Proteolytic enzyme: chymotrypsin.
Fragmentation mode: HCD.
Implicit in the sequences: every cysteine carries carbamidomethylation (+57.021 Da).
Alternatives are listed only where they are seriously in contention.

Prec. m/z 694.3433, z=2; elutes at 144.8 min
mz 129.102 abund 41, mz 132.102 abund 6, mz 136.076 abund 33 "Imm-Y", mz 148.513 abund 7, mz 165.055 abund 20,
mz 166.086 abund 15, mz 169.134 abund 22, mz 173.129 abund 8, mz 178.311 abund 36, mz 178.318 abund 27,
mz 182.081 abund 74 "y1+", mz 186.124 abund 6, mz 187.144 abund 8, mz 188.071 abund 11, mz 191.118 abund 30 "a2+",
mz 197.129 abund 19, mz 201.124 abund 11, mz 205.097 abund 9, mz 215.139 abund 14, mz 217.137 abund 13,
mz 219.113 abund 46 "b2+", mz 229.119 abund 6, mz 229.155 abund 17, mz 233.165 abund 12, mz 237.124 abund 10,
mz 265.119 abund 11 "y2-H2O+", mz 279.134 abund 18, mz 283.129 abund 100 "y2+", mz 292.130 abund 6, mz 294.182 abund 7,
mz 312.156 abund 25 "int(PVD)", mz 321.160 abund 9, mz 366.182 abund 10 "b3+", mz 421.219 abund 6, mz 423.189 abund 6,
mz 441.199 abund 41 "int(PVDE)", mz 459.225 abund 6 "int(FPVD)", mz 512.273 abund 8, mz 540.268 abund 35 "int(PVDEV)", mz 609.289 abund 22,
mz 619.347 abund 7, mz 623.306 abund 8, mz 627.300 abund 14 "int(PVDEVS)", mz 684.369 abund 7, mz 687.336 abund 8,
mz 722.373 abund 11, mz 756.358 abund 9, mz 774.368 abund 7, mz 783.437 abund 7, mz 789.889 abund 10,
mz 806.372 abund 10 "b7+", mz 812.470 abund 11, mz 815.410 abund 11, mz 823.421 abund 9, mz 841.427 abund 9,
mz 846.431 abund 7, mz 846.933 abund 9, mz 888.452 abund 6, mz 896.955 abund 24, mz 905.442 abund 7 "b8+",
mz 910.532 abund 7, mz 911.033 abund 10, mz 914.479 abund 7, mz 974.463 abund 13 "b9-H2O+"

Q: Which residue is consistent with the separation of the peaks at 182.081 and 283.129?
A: Subtraction gives 101.048, which matches the residue mass of threonine (T) (101.048).

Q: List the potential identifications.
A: AFFPVDEVSITY
Probability correct: 0.99
Runners-up: none in contention